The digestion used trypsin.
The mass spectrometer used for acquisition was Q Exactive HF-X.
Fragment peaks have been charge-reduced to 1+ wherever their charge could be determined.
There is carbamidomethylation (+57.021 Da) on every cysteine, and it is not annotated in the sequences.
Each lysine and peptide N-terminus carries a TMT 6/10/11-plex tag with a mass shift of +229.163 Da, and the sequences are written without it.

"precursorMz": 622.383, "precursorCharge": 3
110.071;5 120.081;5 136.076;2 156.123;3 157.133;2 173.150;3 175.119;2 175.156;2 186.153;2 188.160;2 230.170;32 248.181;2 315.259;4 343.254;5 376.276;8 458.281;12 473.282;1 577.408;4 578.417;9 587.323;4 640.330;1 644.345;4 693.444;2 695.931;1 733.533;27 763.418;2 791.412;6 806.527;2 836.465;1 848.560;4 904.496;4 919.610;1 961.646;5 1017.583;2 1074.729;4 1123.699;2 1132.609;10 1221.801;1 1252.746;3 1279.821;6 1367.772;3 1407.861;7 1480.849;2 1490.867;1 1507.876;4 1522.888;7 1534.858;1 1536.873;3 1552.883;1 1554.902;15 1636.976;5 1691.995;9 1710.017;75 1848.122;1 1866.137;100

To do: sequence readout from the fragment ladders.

Taking the precursor at m/z 622.383 with its charge of 3+, we get a neutral mass of 1864.127 Da.

From a start of water plus a proton (19.018), the y ions read from the C-terminal end:
y1 376.276: +357.258 = K(+229.16)
y2 733.533: +357.257 = K(+229.16)
y3 848.560: +115.027 = D
y4 961.646: +113.086 = L/I
y5 1074.729: +113.083 = L/I
y6 1221.801: +147.072 = F
y 1407.861: +186.060 = a gap that could be W, or A + D, or E + G
y 1522.888: +115.027 = D
Gap from the last y ion to MH+: 342.25 = L/I with the terminal +229.16

The b ions, taken from the N-terminus, build up from a proton (1.007):
b1 343.254: +342.247 = L/I with the terminal +229.16
b2 458.281: +115.027 = D
b3 587.323: +129.042 = E
b4 644.345: +57.022 = G
b5 791.412: +147.067 = F
b6 904.496: +113.084 = L/I
b7 1017.583: +113.087 = L/I
b8 1132.609: +115.026 = D
Last b ion to MH+ minus water: 714.51 = perhaps K(+229.16) + K(+229.16)

The peptide matched here is LDEGFLLDKK; its mass is calculated as 1864.128 Da. Telling L from I takes more than these masses.

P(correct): 99%
Ions assigned: Imm-F = 120.081 | tag ion = 230.170 | a1 = 315.259 | b1 = 343.254 | y1 = 376.276 | b2 = 458.281 | b3 = 587.323 | b4 = 644.345 | y2 = 733.533 | a5 = 763.418 | b5 = 791.412 | y3 = 848.560 | b6 = 904.496 | y4 = 961.646 | b7 = 1017.583 | y5 = 1074.729 | b8 = 1132.609 | y6 = 1221.801 | y8 = 1407.861 | y9 = 1522.888